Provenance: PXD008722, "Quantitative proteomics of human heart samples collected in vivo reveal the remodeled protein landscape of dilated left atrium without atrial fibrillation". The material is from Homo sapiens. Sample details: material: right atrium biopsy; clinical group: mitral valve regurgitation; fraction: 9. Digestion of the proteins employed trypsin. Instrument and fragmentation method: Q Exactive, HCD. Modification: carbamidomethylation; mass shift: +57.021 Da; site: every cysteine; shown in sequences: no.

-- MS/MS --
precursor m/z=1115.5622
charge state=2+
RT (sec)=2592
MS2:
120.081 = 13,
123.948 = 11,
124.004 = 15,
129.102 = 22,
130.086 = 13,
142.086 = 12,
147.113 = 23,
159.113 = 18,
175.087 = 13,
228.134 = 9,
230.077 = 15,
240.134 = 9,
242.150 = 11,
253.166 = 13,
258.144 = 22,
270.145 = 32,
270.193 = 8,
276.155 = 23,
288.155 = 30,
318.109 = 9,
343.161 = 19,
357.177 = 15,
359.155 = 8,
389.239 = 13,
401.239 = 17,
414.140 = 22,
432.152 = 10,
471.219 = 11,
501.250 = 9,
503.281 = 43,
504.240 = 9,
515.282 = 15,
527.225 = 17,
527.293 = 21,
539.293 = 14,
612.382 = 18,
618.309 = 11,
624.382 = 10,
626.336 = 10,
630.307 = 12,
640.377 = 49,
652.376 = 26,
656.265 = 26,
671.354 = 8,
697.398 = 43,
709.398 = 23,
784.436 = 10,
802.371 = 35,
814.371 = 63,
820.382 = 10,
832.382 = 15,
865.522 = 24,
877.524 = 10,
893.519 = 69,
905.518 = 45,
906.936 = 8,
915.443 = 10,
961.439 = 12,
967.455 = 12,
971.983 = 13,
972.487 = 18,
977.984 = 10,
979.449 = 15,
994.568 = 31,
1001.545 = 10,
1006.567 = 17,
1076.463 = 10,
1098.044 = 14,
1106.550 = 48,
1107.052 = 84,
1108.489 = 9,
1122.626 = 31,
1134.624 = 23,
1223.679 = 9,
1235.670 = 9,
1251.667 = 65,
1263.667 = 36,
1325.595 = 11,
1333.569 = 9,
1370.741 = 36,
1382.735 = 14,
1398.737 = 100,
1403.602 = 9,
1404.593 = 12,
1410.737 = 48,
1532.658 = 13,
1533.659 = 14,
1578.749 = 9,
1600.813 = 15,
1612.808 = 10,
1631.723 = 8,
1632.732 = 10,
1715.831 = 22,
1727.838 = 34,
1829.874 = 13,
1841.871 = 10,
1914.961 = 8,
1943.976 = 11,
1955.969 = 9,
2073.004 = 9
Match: none found